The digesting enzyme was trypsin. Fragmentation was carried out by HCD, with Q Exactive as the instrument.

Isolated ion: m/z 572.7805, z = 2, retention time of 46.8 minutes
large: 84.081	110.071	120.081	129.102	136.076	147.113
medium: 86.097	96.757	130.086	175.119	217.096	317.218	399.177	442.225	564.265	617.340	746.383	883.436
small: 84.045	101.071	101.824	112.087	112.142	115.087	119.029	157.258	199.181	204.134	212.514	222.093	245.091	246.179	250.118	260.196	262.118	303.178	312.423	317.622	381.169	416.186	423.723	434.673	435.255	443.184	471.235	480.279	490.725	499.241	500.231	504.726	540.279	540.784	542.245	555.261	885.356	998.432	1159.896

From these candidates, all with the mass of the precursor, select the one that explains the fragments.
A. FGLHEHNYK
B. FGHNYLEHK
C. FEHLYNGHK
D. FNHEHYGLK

FNHEHYGLK, option D. Count of matched b and y ions: 3 for A, 3 for B, 3 for C and 14 for D.

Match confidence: very high, 99%
Fragment assignments:
mz,ion
84.045,Imm-E-H2O
84.081,Imm-K-NH3
86.097,Imm-L/I
110.071,Imm-H
120.081,Imm-F
129.102,y1-H2O
130.086,y1-NH3
136.076,Imm-Y
147.113,y1
245.091,b2-NH3
260.196,y2
262.118,b2
317.218,y3
381.169,b3-H2O
399.177,b3
434.673,b7-NH3++
442.225,y7++
443.184,b7++
471.235,HYGL internal
480.279,y4
490.725,b8-H2O++
499.241,y8++
564.265,prec-NH3++
617.340,y5
746.383,y6
883.436,y7
885.356,b7
998.432,b8